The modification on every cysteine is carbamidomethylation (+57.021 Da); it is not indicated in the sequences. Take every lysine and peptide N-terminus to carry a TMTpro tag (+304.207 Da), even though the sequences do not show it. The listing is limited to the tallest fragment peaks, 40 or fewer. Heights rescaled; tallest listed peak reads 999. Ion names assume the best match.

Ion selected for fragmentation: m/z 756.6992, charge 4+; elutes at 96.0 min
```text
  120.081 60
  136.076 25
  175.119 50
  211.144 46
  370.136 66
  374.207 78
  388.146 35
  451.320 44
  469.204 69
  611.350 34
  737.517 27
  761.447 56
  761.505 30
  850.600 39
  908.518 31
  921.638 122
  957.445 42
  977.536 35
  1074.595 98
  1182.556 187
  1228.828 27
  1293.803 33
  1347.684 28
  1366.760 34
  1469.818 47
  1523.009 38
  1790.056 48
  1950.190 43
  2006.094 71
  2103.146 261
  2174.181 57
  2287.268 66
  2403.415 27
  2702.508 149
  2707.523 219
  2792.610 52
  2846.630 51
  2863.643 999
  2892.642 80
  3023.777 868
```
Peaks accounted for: y1 (175.119) | y8 (977.536) | y9 (1074.595) | y18 (2006.094) | y19 (2103.146) | y20 (2174.181) | y21 (2287.268) | b1 (737.517) | b2 (850.600) | b3 (921.638) | b6 (1228.828) | b13 (1950.190) | b17 (2403.415) | parent (3023.777) | immonium Y (136.076)
Peptide call: KLAPPLVTLLSGEPEVQYVALR plus a sodium ion in place of a proton (+21.982 Da), site not determined
Estimated probability: 40%
Also possible: n/a
Neutral mass: 3022.768 Da

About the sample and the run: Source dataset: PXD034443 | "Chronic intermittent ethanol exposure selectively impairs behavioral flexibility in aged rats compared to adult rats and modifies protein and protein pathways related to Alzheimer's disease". This sample is of Rattus norvegicus origin. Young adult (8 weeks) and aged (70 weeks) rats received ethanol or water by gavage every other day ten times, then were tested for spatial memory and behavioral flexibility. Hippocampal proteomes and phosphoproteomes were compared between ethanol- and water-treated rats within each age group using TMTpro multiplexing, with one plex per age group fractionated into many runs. Conditions of this sample: material: hippocampus; time: aged (70 weeks old at start); tmt mix: ethanol gavage and water gavage rats; fraction: 22. The proteins had been digested by trypsin. What were the spectra measured on? Q Exactive HF.